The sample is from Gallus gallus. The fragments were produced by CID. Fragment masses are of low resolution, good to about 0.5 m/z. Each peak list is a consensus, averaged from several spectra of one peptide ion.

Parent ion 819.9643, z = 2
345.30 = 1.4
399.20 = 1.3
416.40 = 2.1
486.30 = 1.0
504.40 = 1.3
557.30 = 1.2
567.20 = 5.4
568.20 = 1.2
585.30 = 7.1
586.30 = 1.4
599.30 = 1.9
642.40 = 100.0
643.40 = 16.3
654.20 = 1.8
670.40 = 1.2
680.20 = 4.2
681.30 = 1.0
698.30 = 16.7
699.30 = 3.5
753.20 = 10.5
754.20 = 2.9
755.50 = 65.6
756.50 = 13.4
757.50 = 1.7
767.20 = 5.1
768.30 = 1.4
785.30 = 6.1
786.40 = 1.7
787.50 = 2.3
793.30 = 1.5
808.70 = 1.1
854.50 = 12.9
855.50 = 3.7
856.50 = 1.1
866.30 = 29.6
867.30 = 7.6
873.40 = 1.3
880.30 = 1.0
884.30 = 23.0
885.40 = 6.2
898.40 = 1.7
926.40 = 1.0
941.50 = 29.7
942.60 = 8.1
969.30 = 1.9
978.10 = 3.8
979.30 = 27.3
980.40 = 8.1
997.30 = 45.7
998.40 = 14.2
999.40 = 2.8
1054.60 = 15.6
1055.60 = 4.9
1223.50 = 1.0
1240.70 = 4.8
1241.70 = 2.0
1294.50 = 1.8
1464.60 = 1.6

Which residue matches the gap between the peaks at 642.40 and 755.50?
Gap: 113.10 | Match: leucine or isoleucine (L/I) | Residue mass: 113.08

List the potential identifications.
VADLWLSVIPEAGLR
Chance of being right: 99%

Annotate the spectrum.
642.40: y6 | 755.50: y7 | 997.30: b9 | 941.50: y9 | 866.30: b8-H2O | 884.30: b8 | 698.30: b6 | 643.40: y6 M+1 | 1054.60: y10 | 998.40: b9 M+1 | 756.50: y7 M+1 | 854.50: y8 | 942.60: y9 M+1 | 867.30: b8-H2O M+1 | 585.30: b5 | 885.40: b8 M+1 | 785.30: b7 | 567.20: b5-H2O | 767.20: b7-H2O | 1055.60: y10 M+1 | 1240.70: y11 | 680.20: b6-H2O | 855.50: y8 M+1 | 699.30: b6 M+1 | 416.40: y4 | 1241.70: y11 M+1 | 786.40: b7 M+1 | 586.30: b5 M+1 | 768.30: b7-H2O M+1 | 568.20: b5-H2O M+1 | 681.30: b6-H2O M+1

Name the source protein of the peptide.
Protein TENP (TENP, O42273), residues 72 to 86.

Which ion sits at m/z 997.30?
The ion b9 accounts for m/z 997.30: the first 9 residues (VADLWLSVI), charge 1+.